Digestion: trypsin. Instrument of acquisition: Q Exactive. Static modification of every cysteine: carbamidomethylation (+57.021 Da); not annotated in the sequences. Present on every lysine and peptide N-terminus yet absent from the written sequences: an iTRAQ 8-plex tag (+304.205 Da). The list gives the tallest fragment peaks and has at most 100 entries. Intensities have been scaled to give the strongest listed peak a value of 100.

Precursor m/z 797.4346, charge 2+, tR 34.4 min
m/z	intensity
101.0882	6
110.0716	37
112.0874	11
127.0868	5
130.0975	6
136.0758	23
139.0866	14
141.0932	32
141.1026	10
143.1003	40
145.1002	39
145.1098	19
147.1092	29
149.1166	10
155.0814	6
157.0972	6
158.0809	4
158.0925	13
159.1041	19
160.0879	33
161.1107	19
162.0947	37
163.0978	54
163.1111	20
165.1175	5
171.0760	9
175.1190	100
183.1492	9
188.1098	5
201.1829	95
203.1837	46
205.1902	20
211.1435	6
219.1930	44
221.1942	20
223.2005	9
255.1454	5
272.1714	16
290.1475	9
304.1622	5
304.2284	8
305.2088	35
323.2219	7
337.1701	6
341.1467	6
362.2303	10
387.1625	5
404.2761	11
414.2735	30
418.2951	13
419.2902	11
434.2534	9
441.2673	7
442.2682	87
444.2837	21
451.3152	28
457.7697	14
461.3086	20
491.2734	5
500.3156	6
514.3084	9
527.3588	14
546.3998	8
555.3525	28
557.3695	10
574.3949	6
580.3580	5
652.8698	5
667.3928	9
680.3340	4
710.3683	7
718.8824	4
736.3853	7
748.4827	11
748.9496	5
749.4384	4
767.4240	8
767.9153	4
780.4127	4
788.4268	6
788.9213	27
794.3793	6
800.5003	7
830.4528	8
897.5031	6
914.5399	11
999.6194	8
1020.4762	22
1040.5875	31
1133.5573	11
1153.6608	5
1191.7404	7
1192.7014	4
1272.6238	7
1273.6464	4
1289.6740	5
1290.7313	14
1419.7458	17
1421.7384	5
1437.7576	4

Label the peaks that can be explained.
175.1190 (y1), 290.1475 (y2), 680.3340 (y5), 794.3793 (y6), 1020.4762 (y8), 1133.5573 (y9), 461.3086 (b1), 574.3949 (b2), 800.5003 (b4), 914.5399 (b5), 457.7697 (b5++), 514.3084 (b6++), 652.8698 (b8++), 1419.7458 (b9), 710.3683 (b9++), 158.0925 (y1-NH3), 387.1625 (y3-NH3), 557.3695 (b2-NH3), 897.5031 (b5-NH3), 546.3998 (a2), 788.4268 (p-H2O++), 788.9213 (p-NH3++), 341.1467 (internal-PEN), 112.0874 (R-NH3 immonium), 136.0758 (Y immonium)

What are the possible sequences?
{"RLPENLYNDR": "99%"}

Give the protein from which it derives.
Cytochrome b-c1 complex subunit 7 (UQCRB, P14927), residues 50 to 59.

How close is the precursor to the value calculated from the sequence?
Expected m/z 797.4362; deviation -2.0 ppm.

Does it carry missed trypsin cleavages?
missed=1; after R1.

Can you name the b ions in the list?
b1, b2, b4, b5, b6, b8 and b9.